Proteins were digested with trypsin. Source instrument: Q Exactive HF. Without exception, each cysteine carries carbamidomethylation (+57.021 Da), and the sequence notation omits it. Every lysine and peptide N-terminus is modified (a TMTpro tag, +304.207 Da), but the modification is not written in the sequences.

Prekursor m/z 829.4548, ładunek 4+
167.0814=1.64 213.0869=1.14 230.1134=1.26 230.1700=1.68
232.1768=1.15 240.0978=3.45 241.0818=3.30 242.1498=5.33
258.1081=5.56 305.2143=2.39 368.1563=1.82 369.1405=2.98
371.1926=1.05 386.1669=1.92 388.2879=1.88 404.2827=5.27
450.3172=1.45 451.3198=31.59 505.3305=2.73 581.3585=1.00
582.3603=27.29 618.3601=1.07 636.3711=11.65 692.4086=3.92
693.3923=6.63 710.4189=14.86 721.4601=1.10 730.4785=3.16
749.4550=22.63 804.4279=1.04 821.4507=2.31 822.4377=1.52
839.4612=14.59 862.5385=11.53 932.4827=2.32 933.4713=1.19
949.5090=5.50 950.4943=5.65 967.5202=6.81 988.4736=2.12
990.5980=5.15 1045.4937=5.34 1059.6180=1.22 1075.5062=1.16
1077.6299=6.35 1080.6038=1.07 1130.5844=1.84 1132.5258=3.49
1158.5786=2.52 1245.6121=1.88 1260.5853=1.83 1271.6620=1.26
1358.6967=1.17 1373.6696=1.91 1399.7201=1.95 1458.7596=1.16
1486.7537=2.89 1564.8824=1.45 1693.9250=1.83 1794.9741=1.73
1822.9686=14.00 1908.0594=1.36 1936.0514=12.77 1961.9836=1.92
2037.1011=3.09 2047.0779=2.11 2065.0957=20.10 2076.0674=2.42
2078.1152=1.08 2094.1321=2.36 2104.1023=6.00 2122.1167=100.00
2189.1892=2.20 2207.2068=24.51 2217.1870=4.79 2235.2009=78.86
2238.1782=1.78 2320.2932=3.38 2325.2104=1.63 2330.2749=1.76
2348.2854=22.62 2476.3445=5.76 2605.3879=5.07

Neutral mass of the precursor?
Computed: 3313.790 Da. Method: (m/z − 1.00728) × 4.

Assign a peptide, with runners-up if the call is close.
VTMILQSPSFREELEGLIQEQMK (99%)

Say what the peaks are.
230.1134: internal QE-CO, 240.0978: internal QE-H2O, 242.1498: internal LQ, 258.1081: internal QE, 305.2143: tag ion, 368.1563: internal QEQ-H2O, 371.1926: internal IQE, 386.1669: internal QEQ, 404.2827: b1, 451.3198: y1, 505.3305: b2, 582.3603: y2, 618.3601: b3-H2O, 636.3711: b3, 692.4086: y3-H2O, 693.3923: y3-NH3, 710.4189: y3, 721.4601: a4, 749.4550: b4, 821.4507: y4-H2O, 822.4377: y4-NH3, 839.4612: y4, 862.5385: b5, 949.5090: y5-H2O, 950.4943: y5-NH3, 967.5202: y5, 990.5980: b6, 1059.6180: b7-H2O, 1077.6299: b7, 1080.6038: y6, 1564.8824: b11, 1693.9250: b12, 1794.9741: a13, 1822.9686: b13, 1908.0594: a14, 1936.0514: b14, 2037.1011: a15, 2047.0779: b15-H2O, 2065.0957: b15, 2094.1321: a16, 2104.1023: b16-H2O, 2122.1167: b16, 2207.2068: a17, 2217.1870: b17-H2O, 2235.2009: b17, 2238.1782: y16, 2320.2932: a18, 2325.2104: y17, 2330.2749: b18-H2O, 2348.2854: b18, 2476.3445: b19, 2605.3879: b20

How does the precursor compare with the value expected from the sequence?
Since the calculated m/z is 829.4551, the error works out to -0.3 ppm.